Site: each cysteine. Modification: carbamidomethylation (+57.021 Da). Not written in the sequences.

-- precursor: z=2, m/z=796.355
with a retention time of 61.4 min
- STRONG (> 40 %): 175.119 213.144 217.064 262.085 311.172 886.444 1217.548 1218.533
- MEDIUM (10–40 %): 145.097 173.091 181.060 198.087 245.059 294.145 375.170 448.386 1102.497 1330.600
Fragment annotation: y(1) at 175.119 | b(2)-CH4SO at 198.087 | b(2)-NH3 at 245.059 | b(2) at 262.085 | b(3)-CH4SO at 311.172 | b(3) at 375.170 | y(7) at 886.444 | y(9) at 1102.497 | y(10) at 1217.548
Plausible peptides: {"M(ox)NIDTDTQYAFTR": "90%"}
Formula: C67H102N18O25S
Calculated monoisotopic mass: 1590.6984 Da
Share of listed intensity explained: 61%
Precursor neutral mass: 1590.695 Da
Order not fixed by the main ion series: M1-N2, T5-D6, T7-T12

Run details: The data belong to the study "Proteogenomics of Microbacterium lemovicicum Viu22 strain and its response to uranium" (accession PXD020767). Derived from Microbacterium sp. LEw-1055. Proteins separated by SDS-PAGE, bands sliced and digested with trypsin; peptides analysed by nanoLC-MS/MS on a Q Exactive HF with a 180-min gradient. Experimental condition: strain: Viu22. Peptides were produced with trypsin as the protease. Instrument = Q Exactive HF.